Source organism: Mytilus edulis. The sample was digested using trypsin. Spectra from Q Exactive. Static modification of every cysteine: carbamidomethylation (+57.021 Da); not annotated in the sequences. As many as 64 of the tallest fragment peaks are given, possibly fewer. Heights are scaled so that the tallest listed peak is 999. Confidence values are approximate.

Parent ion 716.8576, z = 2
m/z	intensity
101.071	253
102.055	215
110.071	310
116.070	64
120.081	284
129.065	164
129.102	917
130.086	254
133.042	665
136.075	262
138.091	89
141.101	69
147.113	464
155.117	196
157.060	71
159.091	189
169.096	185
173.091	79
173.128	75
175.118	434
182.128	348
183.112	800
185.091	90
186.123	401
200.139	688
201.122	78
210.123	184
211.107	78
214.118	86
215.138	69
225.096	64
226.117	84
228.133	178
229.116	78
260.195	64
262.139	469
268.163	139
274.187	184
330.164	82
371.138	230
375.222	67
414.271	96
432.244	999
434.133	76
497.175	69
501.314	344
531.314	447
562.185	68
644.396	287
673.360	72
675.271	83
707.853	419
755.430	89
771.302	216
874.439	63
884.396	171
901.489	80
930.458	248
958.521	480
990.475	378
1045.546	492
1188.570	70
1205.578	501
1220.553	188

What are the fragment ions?
y1 +K 147.113, y2 +D 262.139, y3 +L 375.222, y4 +G 432.244, y5 +V 531.314, y6 +L 644.396, y8 +EQ 901.489, y9 +G 958.521, y10 +S 1045.546, y11 +C 1205.578, b2 +QV 228.133, y1-18 129.102, y1-17 130.086, y7-17 755.430, b2-18 210.123, b2-17 211.107, b3-17 371.138, b7-18 771.302, b8-18 884.396, a1 101.071, a2 200.139, prec-18^2 707.853, internal LD-28 201.122, internal LD 229.116, internal CSGE 434.133, imm E 102.055, imm C(cam) 133.042

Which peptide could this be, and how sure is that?
QVCSGEQLVGLDK (99%)

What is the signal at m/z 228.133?
Peak at m/z 228.133, assigned b2: the first 2 residues (QV), charge 1+.

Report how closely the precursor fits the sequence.
The theoretical value, m/z 716.8587, yields a relative error of -1.5 ppm.

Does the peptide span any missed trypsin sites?
None.

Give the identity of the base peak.
At m/z 432.244 the ion is y4, which denotes the last 4 residues (GLDK), charge 1+.